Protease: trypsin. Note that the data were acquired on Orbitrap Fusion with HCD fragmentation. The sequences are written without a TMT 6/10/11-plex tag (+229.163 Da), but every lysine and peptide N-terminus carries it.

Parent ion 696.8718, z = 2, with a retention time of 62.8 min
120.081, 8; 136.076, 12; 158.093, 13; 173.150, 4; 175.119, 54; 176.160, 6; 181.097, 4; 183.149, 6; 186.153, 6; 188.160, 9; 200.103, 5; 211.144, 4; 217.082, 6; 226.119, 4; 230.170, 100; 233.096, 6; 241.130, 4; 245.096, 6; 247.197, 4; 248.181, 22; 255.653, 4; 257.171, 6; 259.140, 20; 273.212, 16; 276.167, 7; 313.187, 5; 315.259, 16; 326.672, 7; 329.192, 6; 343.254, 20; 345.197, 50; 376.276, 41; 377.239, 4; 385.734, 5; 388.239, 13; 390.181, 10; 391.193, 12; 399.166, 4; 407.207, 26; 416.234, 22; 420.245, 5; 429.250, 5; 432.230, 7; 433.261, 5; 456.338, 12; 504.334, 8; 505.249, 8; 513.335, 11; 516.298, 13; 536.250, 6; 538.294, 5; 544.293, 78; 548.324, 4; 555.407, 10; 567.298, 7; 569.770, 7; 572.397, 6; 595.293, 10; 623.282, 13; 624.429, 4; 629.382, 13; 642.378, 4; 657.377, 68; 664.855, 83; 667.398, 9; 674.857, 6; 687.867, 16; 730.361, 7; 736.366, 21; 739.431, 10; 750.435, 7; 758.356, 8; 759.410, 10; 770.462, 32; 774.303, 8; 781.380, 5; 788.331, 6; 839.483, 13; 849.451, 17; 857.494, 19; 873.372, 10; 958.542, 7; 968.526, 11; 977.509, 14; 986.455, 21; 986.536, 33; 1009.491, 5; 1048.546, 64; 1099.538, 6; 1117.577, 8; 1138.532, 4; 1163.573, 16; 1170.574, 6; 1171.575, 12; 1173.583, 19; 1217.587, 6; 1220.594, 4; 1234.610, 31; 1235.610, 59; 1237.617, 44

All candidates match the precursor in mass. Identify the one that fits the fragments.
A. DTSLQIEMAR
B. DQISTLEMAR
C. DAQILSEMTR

DAQILSEMTR, candidate C.

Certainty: 99%
Marked peaks: 175.12 = y1, 276.17 = y2, 407.21 = y3, 536.25 = y4, 623.28 = y5, 736.37 = y6, 849.45 = y7, 977.51 = y8, 1048.55 = y9, 345.20 = b1, 416.23 = b2, 544.29 = b3, 657.38 = b4, 770.46 = b5, 857.49 = b6, 986.54 = b7, 1117.58 = b8, 158.09 = y1-17, 259.14 = y2-17, 390.18 = y3-17, 839.48 = b6-18, 968.53 = b7-18, 388.24 = a2, 516.30 = a3, 629.38 = a4, 958.54 = a7, 687.87 = prec-18^2, 200.10 = AQ internal, 217.08 = SE internal, 233.10 = MT internal, 313.19 = AQI internal, 230.17 = whole tag